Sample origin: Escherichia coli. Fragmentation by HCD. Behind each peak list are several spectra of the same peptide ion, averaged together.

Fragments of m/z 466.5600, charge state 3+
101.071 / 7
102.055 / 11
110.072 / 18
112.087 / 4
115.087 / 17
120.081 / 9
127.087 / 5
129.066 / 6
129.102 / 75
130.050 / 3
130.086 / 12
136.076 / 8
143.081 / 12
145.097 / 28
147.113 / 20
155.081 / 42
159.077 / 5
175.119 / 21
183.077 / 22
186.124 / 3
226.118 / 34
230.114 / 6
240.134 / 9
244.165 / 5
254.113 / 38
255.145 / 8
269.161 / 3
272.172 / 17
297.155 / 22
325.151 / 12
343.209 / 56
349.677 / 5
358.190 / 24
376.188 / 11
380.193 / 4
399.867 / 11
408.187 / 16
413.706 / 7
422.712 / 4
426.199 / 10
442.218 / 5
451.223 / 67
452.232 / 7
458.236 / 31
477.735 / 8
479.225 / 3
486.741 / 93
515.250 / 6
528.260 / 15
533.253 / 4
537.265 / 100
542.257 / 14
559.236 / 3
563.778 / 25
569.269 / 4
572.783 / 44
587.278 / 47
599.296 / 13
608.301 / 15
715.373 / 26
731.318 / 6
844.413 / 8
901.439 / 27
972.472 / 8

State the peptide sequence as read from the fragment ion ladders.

The 3+ precursor ion, m/z 466.5600, has neutral mass 1396.658 Da.

y series | from C-terminus | start H2O + H+ (19.018):
y1 175.119: +156.101 = R
y2 272.172: +97.053 = P
y3 343.209: +71.037 = A
y4 458.236: +115.027 = D
y5 587.278: +129.042 = E
y6 715.373: +128.095 = K
y7 844.413: +129.040 = E
y8 901.439: +57.026 = G
y9 972.472: +71.033 = A
Whole peptide (MH+) minus the last y ion: 425.19 = an unassigned stretch

b ladder from the N-terminus, baseline proton = 1.007:
b? 183.077: +182.070 = an unassigned stretch
b? 254.113: +71.036 = A
b? 325.151: +71.038 = A
b? 426.199: +101.048 = T

Combined: {182.070}AATAGEKEDAPR. These steps give only the mass of each gap.

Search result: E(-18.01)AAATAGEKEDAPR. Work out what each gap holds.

182.070 = E(-18.01)A (calculated 182.069)
Total: 1396.658 Da calculated, 1396.658 Da from the precursor.

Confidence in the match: firm, 99%
Labelled peaks: 175.119 [y1], 272.172 [y2], 343.209 [y3], 458.236 [y4], 587.278 [y5], 715.373 [y6], 358.190 [y6 2+], 844.413 [y7], 422.712 [y7 2+], 901.439 [y8], 451.223 [y8 2+], 972.472 [y9], 486.741 [y9 2+], 537.265 [y10 2+], 572.783 [y11 2+], 608.301 [y12 2+], 183.077 [b2], 254.113 [b3], 325.151 [b4], 426.199 [b5], 255.145 [y2-NH3], 569.269 [y5-H2O], 349.677 [y6-NH3 2+], 413.706 [y7-H2O 2+], 442.218 [y8-H2O 2+], 477.735 [y9-H2O 2+], 528.260 [y10-H2O 2+], 563.778 [y11-H2O 2+], 599.296 [y12-H2O 2+], 408.187 [b5-H2O], 479.225 [b6-H2O], 155.081 [a2], 226.118 [a3], 297.155 [a4], 101.071 [AG-CO internal], 115.087 [AA-CO internal], 129.066 [AG internal], 143.081 [AA internal], 230.114 [TAG internal], 102.055 [Imm-E], 112.087 [Imm-R-NH3]